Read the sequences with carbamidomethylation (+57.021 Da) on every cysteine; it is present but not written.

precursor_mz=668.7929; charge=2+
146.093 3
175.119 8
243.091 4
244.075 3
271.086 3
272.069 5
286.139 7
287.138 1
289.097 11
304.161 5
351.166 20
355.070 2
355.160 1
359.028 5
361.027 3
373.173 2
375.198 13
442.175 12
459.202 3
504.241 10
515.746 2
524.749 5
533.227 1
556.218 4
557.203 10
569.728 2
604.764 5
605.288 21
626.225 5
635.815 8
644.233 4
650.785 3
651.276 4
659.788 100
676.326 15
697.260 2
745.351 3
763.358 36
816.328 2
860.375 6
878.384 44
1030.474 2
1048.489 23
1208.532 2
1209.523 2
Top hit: QCK(+42.01)DSATEAER [99%]
Calculated mass: 1335.5725 Da
Precursor mass error: -0.9 ppm
Share of listed intensity explained: 84%
Bonds covered: 10 of 10
Protein: Proline-serine-threonine phosphatase-interacting protein 1 (PSTPIP1, O43586)
Position in protein: 179-189
Protein's organism: Homo sapiens
Neutral mass: 1335.571 Da
Order not shown by the fragments: none
Assignments: y1 at 175.119, b2-H2O at 271.086, b2-NH3 at 272.069, internal K(+42.01)D at 286.139, y2-NH3 at 287.138, b2 at 289.097, y2 at 304.161, y7-H2O++ at 373.173, y3 at 375.198, b3-NH3 at 442.175, b3 at 459.202, y4 at 504.241, y9-H2O++ at 515.746, y9++ at 524.749, b4-H2O at 556.218, b4-NH3 at 557.203, y10++ at 604.764, y5 at 605.288, b5-NH3 at 644.233, parent-H2O++ at 659.788, y6 at 676.326, y7-H2O at 745.351, y7 at 763.358, y8-H2O at 860.375, y8 at 878.384, y9-H2O at 1030.474, y9 at 1048.489

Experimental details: The sample was sourced from Homo sapiens. Experimental condition: run type: fraction series; strain: Jurkat; material: cell lysate; extract: ubiquitinated peptides (COFRADIC enrichment); method: Q Exactive. Proteolytic enzyme: trypsin. MS2 fragmentation method: HCD.